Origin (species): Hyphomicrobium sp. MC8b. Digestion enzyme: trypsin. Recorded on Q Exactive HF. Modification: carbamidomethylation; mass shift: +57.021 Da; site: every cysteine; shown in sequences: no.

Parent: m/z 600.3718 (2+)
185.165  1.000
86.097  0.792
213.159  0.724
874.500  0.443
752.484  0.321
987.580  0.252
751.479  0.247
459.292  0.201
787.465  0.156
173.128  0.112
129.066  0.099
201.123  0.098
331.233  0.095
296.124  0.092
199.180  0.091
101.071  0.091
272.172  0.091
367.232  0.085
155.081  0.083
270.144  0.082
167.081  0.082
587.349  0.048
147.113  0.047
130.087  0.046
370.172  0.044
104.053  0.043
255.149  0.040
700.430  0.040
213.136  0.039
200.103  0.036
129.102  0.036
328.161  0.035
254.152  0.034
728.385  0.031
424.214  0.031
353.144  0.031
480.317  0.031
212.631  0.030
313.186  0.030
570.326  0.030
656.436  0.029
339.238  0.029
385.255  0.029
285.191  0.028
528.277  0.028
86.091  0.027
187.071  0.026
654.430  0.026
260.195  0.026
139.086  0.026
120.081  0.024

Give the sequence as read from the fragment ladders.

The precursor m/z of 600.3718 at charge 2+ translates to a neutral mass of 1198.729 Da.

Stepping through the y ions from the C-terminus, beginning from water plus a proton (19.018):
y1 147.113: +128.095 = K
y2 260.195: +113.082 = L/I
y3 331.233: +71.038 = A
y? 459.292: +128.059 = possibly Q, or A + G
y? 587.349: +128.057 = Q
y? 700.430: +113.081 = L/I
y? 787.465: +87.035 = S
y? 874.500: +87.035 = S
y? 987.580: +113.080 = L/I
Delta mass, final y ion to intact peptide (MH+): 212.16 = possibly L/I + V

Result: <gap 212.16>LSSLQ<gap 128.059>ALK, incomplete where a mass is shown. L is written for L/I.

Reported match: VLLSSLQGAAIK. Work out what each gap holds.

212.16: VL, 212.152 by calculation
128.059: GA, 128.059 by calculation
The peptide's calculated mass is 1198.729 Da.

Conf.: 0.99
Marked peaks: 86.10 = immonium L/I, 101.07 = immonium Q, 129.07 = internal-GA, 129.10 = y1-H2O, 130.09 = y1-NH3, 147.11 = y1, 173.13 = internal-LS-CO, 185.17 = a2, 200.10 = internal-GAA, 201.12 = internal-LS, 213.16 = b2, 260.20 = y2, 313.19 = internal-GAAI, 328.16 = internal-QGAA, 331.23 = y3, 459.29 = y5, 570.33 = y6-NH3, 587.35 = y6, 700.43 = y7, 787.47 = y8, 874.50 = y9, 987.58 = y10